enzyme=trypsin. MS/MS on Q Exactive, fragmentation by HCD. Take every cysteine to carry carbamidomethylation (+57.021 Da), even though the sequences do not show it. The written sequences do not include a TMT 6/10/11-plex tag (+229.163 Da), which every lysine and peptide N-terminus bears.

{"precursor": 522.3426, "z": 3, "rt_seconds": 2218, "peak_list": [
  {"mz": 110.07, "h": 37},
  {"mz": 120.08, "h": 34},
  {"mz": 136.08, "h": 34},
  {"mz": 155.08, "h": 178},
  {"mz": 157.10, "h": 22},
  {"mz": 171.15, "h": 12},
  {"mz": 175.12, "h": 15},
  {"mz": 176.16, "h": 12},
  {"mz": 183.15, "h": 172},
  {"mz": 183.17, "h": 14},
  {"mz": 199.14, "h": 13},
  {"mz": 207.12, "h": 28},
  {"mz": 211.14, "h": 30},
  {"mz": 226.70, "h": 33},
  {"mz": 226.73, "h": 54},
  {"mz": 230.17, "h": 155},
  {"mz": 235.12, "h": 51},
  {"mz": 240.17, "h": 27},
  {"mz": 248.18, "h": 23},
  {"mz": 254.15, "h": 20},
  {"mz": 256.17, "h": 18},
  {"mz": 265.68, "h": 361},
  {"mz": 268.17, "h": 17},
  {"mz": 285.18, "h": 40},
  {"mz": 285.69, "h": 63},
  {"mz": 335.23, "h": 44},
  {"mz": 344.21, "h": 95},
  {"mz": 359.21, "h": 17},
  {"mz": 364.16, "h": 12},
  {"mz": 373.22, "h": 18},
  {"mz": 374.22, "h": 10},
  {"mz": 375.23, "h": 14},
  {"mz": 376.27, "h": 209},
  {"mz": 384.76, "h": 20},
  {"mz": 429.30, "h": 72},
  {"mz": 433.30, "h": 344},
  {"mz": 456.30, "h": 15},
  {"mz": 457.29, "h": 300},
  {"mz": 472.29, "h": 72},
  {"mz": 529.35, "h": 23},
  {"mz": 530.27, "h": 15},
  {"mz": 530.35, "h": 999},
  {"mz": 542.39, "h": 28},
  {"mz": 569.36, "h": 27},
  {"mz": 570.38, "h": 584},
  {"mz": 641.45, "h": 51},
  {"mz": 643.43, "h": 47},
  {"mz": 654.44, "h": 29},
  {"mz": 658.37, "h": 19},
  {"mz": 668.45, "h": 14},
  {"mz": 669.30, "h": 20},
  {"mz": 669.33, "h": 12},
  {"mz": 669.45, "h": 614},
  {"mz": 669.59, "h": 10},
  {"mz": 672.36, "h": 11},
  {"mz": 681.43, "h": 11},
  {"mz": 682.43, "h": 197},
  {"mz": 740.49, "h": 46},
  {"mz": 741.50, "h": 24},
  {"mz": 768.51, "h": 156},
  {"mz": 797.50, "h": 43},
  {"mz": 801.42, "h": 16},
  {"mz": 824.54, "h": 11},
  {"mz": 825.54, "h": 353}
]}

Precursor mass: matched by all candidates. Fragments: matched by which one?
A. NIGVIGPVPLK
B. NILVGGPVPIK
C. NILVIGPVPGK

C, namely NILVIGPVPGK. Matched b and y fragment ions: 3 for A, 5 for B and 8 for C.

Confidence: very strong
Identified fragments: {"y1 +K": 376.27, "y2 +G": 433.30, "y3 +P": 530.35, "y3^2": 265.68, "b1 +N": 344.21, "b2 +I": 457.29, "b3 +L": 570.38, "b4 +V": 669.45, "a2": 429.30, "a3": 542.39, "a4": 641.45, "int(GP)": 155.08, "int(GPV)": 254.15, "int(IGP)": 268.17, "tag ion": 230.17}